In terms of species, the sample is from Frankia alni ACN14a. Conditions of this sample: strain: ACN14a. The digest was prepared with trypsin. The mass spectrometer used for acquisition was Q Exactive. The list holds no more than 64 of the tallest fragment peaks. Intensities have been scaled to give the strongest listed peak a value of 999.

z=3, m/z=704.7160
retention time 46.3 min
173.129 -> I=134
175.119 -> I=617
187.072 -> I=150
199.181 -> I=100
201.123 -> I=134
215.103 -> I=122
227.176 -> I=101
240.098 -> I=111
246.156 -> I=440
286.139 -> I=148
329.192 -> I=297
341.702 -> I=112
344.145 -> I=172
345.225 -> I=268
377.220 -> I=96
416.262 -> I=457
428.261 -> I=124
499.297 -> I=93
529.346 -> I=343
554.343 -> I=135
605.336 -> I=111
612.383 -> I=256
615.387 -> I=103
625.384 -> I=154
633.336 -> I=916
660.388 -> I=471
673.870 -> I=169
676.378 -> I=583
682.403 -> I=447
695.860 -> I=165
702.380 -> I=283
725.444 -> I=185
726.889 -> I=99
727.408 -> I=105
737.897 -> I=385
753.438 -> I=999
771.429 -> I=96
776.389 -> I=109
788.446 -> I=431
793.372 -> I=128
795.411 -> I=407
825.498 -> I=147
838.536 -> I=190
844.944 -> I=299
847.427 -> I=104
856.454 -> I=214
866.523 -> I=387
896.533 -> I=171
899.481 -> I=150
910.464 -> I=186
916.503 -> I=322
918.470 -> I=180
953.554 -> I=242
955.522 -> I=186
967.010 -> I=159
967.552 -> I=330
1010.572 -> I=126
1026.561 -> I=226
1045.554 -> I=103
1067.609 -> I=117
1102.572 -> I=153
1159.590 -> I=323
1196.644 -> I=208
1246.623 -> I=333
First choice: RLNVAAGALSGGEQQMLAVAR (99%)
Modifications: none
Monoisotopic mass: 2111.1270 Da
Bonds covered: 16 of 20
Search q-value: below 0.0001
Observed mass: 2111.126 Da
Order not shown by the fragments: R1-A5
Identified fragments:
- 173.129: internal-LS-28
- 175.119: y1
- 187.072: internal-GE
- 201.123: internal-LS
- 246.156: y2
- 341.702: b7^2+
- 345.225: y3
- 377.220: b8^2+
- 416.262: y4
- 529.346: y5
- 554.343: b5
- 625.384: b6
- 660.388: y6
- 682.403: b7
- 725.444: a8
- 726.889: b15^2+
- 753.438: b8
- 771.429: y7-17
- 788.446: y7
- 856.454: y18-17^2+
- 866.523: b9
- 899.481: y8-17
- 916.503: y8
- 953.554: b10
- 1010.572: b11
- 1045.554: y9
- 1067.609: b12
- 1102.572: y10
- 1159.590: y11
- 1196.644: b13
- 1246.623: y12